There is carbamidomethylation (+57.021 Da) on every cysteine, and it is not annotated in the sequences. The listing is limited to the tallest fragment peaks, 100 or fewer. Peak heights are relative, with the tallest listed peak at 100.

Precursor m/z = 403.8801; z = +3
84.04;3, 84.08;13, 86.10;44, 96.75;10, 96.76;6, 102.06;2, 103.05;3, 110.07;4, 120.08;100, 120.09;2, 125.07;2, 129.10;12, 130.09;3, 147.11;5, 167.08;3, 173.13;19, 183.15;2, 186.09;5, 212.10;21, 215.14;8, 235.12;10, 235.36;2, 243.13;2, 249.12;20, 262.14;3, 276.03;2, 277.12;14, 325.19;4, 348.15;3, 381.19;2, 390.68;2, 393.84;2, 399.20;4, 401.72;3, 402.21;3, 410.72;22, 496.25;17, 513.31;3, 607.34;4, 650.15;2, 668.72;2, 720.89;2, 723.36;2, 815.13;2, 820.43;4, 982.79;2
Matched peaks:
mz,ion
84.04,imm. E-H2O
84.08,imm. K-NH3
86.10,imm. L/I
102.06,imm. E
110.07,imm. H
120.08,imm. F
129.10,y1-H2O
130.09,y1-NH3
147.11,y1
212.10,internal PN
215.14,internal EL-CO
235.12,internal PH
243.13,internal EL
249.12,a2
262.14,y2
277.12,b2
325.19,internal LPN
381.19,y3-H2O
399.20,y3
401.72,y7-H2O++
402.21,y7-NH3++
410.72,y7++
496.25,y4
820.43,y7
Best match: FELPNLPHDK
Assignment confidence: 99%
Modified residues: none; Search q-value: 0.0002; Protein match: Uncharacterized protein (TRIADDRAFT_19184, B3RIY1); Measured neutral mass: 1208.618 Da

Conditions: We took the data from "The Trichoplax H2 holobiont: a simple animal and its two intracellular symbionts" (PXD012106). The sample under study is from Trichoplax sp. H2. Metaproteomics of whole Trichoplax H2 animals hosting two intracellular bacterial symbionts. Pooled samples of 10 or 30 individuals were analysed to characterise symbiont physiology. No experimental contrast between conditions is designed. The sample: material: whole animals. Protease used: trypsin. Mass spectrometer: Q Exactive. Fragmentation method: HCD.